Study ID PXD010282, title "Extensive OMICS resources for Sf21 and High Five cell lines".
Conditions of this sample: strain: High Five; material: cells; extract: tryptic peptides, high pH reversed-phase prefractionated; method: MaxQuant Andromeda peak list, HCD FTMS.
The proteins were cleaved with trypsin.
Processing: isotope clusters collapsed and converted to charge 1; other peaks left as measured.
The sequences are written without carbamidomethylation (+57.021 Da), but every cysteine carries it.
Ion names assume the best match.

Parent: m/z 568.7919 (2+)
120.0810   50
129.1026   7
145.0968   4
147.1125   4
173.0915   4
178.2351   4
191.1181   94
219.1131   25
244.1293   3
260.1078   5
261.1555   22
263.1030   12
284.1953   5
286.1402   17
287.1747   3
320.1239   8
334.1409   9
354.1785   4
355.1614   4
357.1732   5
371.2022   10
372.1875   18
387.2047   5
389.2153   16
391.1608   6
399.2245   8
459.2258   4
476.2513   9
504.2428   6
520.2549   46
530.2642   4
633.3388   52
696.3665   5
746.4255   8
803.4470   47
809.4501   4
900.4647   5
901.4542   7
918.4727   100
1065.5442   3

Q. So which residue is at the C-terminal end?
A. K = lysine.

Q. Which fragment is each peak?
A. 147.1125: y1 +K; 261.1555: y2 +N; 389.2153: y3 +Q; 520.2549: y4 +M; 633.3388: y5 +L; 746.4255: y6 +L; 803.4470: y7 +G; 918.4727: y8 +N(+0.98); 1065.5442: y9 +F; 219.1131: b2 +AF; 334.1409: b3 +N(+0.98); 391.1608: b4 +G; 504.2428: b5 +L; 129.1026: y1-H2O; 244.1293: y2-NH3; 371.2022: y3-H2O; 372.1875: y3-NH3; 901.4542: y8-NH3; 191.1181: a2; 476.2513: a5; 260.1078: int(MQ); 263.1030: int(FN(+0.98)); 284.1953: int(GLL); 286.1402: int(N(+0.98)GL); 320.1239: int(FN(+0.98)G); 399.2245: int(N(+0.98)GLL); 120.0810: imm F

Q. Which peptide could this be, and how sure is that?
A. {"AFN(+0.98)GLLMQNK": 0.99}

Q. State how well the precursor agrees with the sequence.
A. The error is -0.3 ppm, given a calculated m/z of 568.7921.

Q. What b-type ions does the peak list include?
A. b2, b3, b4 and b5.

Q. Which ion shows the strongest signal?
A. m/z 918.4727 corresponds to y8, i.e. the last 8 residues (NGLLMQNK), charge 1+.